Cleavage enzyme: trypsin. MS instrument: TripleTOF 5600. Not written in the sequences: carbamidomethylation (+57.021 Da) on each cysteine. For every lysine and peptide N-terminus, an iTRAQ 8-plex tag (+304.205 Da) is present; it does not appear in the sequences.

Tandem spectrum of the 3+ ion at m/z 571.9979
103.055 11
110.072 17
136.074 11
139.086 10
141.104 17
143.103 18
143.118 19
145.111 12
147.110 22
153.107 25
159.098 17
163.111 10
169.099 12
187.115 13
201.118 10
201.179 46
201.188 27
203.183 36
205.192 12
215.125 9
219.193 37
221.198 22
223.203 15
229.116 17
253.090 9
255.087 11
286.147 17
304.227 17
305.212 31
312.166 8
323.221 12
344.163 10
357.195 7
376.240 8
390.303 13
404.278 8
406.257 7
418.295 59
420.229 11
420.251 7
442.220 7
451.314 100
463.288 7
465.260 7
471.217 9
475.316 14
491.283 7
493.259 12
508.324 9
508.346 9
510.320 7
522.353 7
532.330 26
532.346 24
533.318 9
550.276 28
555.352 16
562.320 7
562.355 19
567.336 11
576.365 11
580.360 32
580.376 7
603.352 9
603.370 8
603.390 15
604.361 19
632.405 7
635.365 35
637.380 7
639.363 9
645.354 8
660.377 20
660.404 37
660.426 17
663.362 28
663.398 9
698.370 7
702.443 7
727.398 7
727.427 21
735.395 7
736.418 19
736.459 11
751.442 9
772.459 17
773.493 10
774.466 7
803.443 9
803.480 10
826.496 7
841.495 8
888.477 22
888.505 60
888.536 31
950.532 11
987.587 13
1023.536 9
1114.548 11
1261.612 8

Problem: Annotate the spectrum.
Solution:
  305.212 cleaved tag
  390.303 a1
  418.295 b1
  451.314 y1
  475.316 b2
  532.346 b3
  562.355 y2-H2O
  580.360 y2
  603.370 b4
  632.405 a5
  660.404 b5
  727.427 y3
  773.493 b6
  826.496 y4
  888.505 b7
  987.587 b8

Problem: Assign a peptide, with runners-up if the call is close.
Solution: LGGAGLDVFEK
Confidence: 99%
Other contenders: none in contention

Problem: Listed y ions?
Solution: y1, y2, y3 and y4.

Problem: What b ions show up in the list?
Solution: b1, b2, b3, b4, b5, b6, b7 and b8.